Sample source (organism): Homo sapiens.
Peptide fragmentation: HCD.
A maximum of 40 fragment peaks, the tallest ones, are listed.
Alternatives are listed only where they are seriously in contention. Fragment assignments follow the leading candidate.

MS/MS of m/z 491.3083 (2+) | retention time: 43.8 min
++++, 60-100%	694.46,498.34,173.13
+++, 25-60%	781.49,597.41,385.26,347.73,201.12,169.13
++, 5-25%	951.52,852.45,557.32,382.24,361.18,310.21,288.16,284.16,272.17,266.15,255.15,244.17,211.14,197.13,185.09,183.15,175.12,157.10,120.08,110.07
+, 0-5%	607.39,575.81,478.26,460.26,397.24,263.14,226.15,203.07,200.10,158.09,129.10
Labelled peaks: 175.12: y1 | 272.17: y2 | 385.26: y3 | 498.34: y4 | 597.41: y5 | 694.46: y6 | 347.73: y6^2+ | 781.49: y7 | 201.12: b2 | 288.16: b3 | 158.09: y1-NH3 | 255.15: y2-NH3 | 382.24: y7-H2O^2+ | 173.13: a2 | 157.10: int(SP-CO) | 169.13: int(PV-CO) | 183.15: int(LP-CO) | 185.09: int(SP) | 197.13: int(PV) | 211.14: int(LP) | 266.15: int(SPV-H2O) | 284.16: int(SPV) | 310.21: int(PVL) | 397.24: int(LSPV)
Assignment: SLSPVLLPR
ID confidence: confident, 99%
Mods: none
Elemental formula: C45H80N12O12
Monoisotopic mass: 980.6019 Da
Error: +0.2 ppm
Matched intensity: 87%
Organism: Homo sapiens
Residues whose order the peaks leave open: S1-L2